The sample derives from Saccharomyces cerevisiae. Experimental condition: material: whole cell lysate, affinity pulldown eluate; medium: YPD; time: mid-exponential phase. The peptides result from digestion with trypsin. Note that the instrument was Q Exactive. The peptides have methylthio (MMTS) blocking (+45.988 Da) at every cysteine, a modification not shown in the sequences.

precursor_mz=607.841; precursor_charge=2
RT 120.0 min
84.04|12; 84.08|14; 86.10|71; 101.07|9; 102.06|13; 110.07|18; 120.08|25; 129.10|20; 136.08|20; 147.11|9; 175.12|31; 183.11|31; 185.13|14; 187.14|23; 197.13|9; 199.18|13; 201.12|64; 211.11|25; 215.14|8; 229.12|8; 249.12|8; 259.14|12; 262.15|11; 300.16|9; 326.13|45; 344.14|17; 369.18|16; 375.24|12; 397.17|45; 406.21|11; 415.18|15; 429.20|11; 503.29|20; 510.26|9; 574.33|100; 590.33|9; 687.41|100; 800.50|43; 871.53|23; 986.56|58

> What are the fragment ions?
[(175.12, "y1 +R"), (262.15, "y2 +S"), (375.24, "y3 +L"), (503.29, "y4 +Q"), (574.33, "y5 +A"), (687.41, "y6 +I"), (800.50, "y7 +L"), (871.53, "y8 +A"), (986.56, "y9 +D"), (229.12, "b2 +EV"), (344.14, "b3 +D"), (415.18, "b4 +A"), (211.11, "b2-H2O"), (326.13, "b3-H2O"), (397.17, "b4-H2O"), (510.26, "b5-H2O"), (102.06, "a1"), (201.12, "a2"), (185.13, "AL internal"), (300.16, "DAL internal"), (84.04, "E-H2O immonium"), (86.10, "L/I immonium"), (101.07, "Q immonium")]

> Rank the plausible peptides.
EVDALIAQLSR
ID confidence: confident, 99%

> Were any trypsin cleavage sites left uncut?
Count: 0.

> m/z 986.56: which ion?
The ion observed at m/z 986.56 is y9. It represents the last 9 residues (DALIAQLSR), charge 1+.

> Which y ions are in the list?
y1, y2, y3, y4, y5, y6, y7, y8 and y9.